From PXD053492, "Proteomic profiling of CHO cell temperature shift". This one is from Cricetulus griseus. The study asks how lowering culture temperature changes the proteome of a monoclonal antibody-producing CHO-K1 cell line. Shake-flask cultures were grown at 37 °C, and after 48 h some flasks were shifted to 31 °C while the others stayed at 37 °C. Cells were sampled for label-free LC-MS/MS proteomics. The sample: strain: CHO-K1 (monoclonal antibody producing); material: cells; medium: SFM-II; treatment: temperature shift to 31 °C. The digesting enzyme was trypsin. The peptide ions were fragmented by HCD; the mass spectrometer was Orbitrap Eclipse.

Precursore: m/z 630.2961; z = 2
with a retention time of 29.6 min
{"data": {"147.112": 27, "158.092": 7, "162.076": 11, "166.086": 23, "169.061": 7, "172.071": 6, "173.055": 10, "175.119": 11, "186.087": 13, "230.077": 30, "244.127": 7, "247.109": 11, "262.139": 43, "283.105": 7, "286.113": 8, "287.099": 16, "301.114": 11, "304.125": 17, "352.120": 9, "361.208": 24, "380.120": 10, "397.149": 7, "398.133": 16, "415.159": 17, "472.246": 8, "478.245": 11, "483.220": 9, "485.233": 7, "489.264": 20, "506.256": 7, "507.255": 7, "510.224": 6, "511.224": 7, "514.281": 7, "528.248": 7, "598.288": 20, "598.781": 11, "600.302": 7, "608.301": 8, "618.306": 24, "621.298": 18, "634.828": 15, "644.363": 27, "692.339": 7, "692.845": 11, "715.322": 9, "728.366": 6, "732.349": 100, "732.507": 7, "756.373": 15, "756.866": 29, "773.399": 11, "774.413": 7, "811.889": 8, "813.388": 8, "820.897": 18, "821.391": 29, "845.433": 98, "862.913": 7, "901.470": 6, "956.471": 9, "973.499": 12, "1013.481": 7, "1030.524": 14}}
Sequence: GGDGQINEQVDK 99%
Molecular formula: C50H82N16O22
Share of listed intensity explained: 60%
Observed mass: 1258.578 Da
Order not shown by the fragments: G1-D3
Annotation: 147.112 (y1), 158.092 (GQ-CO internal), 173.055 (GD internal), 186.087 (GQ internal), 230.077 (b3), 244.127 (y2-H2O), 262.139 (y2), 287.099 (b4), 301.114 (DGQ internal), 361.208 (y3), 397.149 (b5-H2O), 398.133 (b5-NH3), 415.159 (b5), 472.246 (y4-NH3), 478.245 (y8-H2O++), 485.233 (QINE internal), 489.264 (y4), 507.255 (y9-NH3++), 510.224 (b6-H2O), 511.224 (b6-NH3), 528.248 (b6), 600.302 (y5-H2O), 618.306 (y5), 621.298 (prec-H2O++), 715.322 (y6-NH3), 732.349 (y6), 845.433 (y7), 956.471 (y8-NH3), 973.499 (y8), 1013.481 (y9-NH3), 1030.524 (y9)